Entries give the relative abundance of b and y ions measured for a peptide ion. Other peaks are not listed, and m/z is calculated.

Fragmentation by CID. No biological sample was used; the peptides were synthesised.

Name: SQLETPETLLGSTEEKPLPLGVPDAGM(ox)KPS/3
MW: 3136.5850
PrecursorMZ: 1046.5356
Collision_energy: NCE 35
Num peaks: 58
329.182 30 b3
331.198 3 y3
361.163 3 y7²⁺
409.689 3 y8²⁺
458.225 24 b4
459.223 8 y9²⁺
478.233 3 y4
487.734 2 y10²⁺
535.254 8 y5
544.276 10 y11²⁺
559.272 44 b5
592.803 35 y12²⁺
606.292 49 y6
649.345 1 y13²⁺
656.325 2 b6
697.871 17 y14²⁺
721.319 5 y7
761.919 19 y15²⁺
785.368 4 b7
818.371 164 y8
826.440 20 y16²⁺
872.436 12 b16²⁺
886.415 23 b8
890.961 27 y17²⁺
917.440 13 y9
920.962 6 b17²⁺
941.485 32 y18²⁺
974.461 72 y10
977.504 86 b18²⁺
999.499 30 b9
1013.512 216 y20²⁺
1070.054 142 y21²⁺
1082.573 6 b20²⁺
1087.545 2 y11
1112.583 43 b10
1160.618 61 b22²⁺
1169.605 13 b11
1177.120 19 y23²⁺
1184.598 35 y12
1241.641 19 y24²⁺
1290.167 999 y25²⁺
1297.682 4 y13
1330.687 2 b26²⁺
1340.691 538 y26²⁺
1357.685 13 b13
1394.735 19 y14
1404.205 7 b27²⁺
1405.212 401 y27²⁺
1461.754 444 y28²⁺
1468.252 6 b28²⁺
1486.727 5 b14
1516.778 1 b29²⁺
1615.770 5 b15
1651.872 4 y16
1743.865 10 b16
1780.915 1 y17
1881.963 1 y18
1954.002 4 b18

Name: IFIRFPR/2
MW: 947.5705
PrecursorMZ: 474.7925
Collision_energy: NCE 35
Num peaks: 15
175.119 375 y1
261.160 552 b2
272.172 283 y2
288.174 74 y4²⁺
339.210 52 b5²⁺
344.716 429 y5²⁺
374.244 105 b3
418.250 402 y6²⁺
419.240 999 y3
530.345 459 b4
575.341 122 y4
677.413 243 b5
688.425 266 y5
774.466 261 b6
835.494 88 y6

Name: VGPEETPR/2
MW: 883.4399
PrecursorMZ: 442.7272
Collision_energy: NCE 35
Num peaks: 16
157.097 7 b2
175.119 1 y1
254.150 2 b3
272.172 18 y2
316.156 1 y5²⁺
364.682 999 y6²⁺
373.219 39 y3
383.193 14 b4
393.193 150 y7²⁺
502.262 52 y4
512.235 10 b5
613.283 5 b6
631.305 17 y5
710.336 2 b7
728.357 35 y6
785.379 42 y7